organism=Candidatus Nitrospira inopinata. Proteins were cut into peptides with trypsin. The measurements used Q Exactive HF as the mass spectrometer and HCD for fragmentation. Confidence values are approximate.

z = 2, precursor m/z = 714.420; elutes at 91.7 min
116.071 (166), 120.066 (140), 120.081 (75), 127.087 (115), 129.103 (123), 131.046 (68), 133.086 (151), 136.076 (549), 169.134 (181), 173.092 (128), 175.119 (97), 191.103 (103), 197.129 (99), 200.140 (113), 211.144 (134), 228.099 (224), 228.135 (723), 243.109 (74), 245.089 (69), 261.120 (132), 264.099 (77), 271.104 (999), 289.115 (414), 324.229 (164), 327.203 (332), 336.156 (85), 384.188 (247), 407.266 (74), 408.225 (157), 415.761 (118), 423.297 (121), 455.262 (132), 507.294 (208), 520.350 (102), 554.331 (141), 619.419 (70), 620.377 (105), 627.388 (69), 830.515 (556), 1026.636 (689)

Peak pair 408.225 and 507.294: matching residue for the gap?
Gap of 99.069 observed, consistent with residue mass 99.068 for valine (V).

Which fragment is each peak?
408.225: y4, 507.294: y5 +V, 620.377: y6 +I, 830.515: y8 +PL, 415.761: y8^2, 1026.636: y10 +PV, 131.046: b1 +(carb)-S, 289.115: b3 +GT, 129.103: y1-H2O, 271.104: b3-H2O, 384.188: b4-H2O, 261.120: a3, 169.134: PV-CO internal, 197.129: PV internal, 211.144: LP internal, 324.229: PLI internal, 407.266: LPVP internal, 423.297: VPLI internal, 520.350: PVPLI internal, 619.419: PVPLIV internal, 627.388: PLIVGF internal, 120.081: imm. F

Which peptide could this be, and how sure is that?
(carb)-SGTLPVPLIVGFGK
Reliability: highly likely

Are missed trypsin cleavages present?
No site was missed.